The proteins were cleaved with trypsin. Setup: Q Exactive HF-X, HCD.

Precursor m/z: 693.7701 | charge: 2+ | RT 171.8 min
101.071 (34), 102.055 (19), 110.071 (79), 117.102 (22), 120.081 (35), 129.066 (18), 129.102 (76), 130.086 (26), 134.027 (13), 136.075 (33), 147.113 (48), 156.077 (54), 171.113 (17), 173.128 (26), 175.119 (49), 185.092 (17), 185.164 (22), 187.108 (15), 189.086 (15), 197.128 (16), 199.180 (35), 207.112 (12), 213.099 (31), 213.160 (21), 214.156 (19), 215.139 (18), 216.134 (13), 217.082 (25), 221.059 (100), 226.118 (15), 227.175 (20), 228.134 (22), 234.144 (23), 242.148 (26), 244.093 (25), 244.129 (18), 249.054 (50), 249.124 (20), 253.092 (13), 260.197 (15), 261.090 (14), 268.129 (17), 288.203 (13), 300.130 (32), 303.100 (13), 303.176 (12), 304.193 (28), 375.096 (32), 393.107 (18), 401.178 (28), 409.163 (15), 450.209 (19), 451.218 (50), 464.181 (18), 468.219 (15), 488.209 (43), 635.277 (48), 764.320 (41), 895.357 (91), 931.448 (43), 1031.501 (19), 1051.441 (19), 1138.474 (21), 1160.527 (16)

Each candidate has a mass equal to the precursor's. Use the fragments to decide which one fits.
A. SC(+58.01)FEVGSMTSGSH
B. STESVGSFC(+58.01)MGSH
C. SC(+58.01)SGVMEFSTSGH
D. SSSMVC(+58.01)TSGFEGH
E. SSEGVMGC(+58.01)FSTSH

Choice C (SC(+58.01)SGVMEFSTSGH). For the b and y ions, the match counts are 5 for A, 3 for B, 12 for C, 2 for D and 1 for E.

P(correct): 0.99
Annotation: 156.077 y1, 213.099 y2, 300.130 y3, 401.178 y4, 488.209 y5, 635.277 y6, 764.320 y7, 895.357 y8, 1051.441 y10, 1138.474 y11, 249.054 b2, 393.107 b4, 375.096 b4-18, 221.059 a2, 226.118 int(SGV-18), 244.129 int(SGV), 102.055 imm E, 110.071 imm H, 120.081 imm F